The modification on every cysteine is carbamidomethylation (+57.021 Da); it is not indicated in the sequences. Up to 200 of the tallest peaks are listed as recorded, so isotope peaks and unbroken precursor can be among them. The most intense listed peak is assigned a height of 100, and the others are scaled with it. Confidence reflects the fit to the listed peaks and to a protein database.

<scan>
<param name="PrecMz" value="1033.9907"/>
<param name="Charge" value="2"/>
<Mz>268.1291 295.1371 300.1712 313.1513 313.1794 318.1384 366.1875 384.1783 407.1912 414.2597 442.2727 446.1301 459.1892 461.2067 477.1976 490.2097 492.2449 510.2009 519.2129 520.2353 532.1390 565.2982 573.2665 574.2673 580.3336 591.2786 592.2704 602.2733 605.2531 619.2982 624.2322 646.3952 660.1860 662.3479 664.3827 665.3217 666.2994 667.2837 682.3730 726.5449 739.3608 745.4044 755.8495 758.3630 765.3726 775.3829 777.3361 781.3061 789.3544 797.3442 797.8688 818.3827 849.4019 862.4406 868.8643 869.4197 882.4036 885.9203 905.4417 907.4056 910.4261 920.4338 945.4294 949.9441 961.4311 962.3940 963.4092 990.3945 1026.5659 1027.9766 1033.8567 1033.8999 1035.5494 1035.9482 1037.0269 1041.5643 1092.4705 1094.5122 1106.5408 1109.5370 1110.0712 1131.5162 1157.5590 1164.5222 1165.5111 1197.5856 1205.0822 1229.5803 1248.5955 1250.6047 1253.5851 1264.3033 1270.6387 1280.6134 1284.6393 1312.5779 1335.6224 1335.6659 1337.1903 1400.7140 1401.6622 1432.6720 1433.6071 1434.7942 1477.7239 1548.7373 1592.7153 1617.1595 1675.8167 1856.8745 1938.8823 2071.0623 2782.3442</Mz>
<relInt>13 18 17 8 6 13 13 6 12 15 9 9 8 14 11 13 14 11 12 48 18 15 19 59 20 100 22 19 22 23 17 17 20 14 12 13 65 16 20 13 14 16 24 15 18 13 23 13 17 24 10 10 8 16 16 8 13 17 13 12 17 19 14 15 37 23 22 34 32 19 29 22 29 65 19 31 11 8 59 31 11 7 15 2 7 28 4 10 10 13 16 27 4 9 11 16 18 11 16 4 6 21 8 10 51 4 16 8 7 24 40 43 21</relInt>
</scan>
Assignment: PSTAYAPEGSPVLMPAYCR
Probability correct: 90%
Close rivals: none found
PTMs: only the fixed ones
Monoisotopic mass: 2065.9601 Da
Share of listed intensity explained: 23%
Backbone bonds with an ion: 7 of 18
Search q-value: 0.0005
Source protein: Oxaloacetate tautomerase FAHD1, mitochondrial (Fahd1, Q8R0F8)
Order taken from the database: P1-Y5, P7-E8, G9-S10, P11-V12, P15-R19
Explained peaks:
b3-H2O+ 268.1291
TAYA internal 407.1912
YAPE internal 461.2067
a5+ 492.2449
b5+ 520.2353
b6-H2O+ 573.2665
b6+ 591.2786
y5+ 666.2994
y14-H2O++ 765.3726
y6+ 797.3442
y16-H2O++ 882.4036
y7+ 910.4261
b10+ 961.4311
y9+ 1106.5408
b12+ 1157.5590
y11+ 1250.6047
b13+ 1270.6387
b14+ 1401.6622

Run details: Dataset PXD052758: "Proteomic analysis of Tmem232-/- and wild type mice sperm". Origin (species): Mus musculus. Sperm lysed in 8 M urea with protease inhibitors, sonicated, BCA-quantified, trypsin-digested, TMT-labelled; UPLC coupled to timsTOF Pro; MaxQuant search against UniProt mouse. The sample: material: sperm from caudal epididymis; time: 8 weeks old; multiplexed genotypes: Tmem232 knockout and wild type. The digest was prepared with trypsin. Mass spectrometer: timsTOF Pro. Where isotope peaks gave a fragment's charge, it was converted to its singly charged m/z.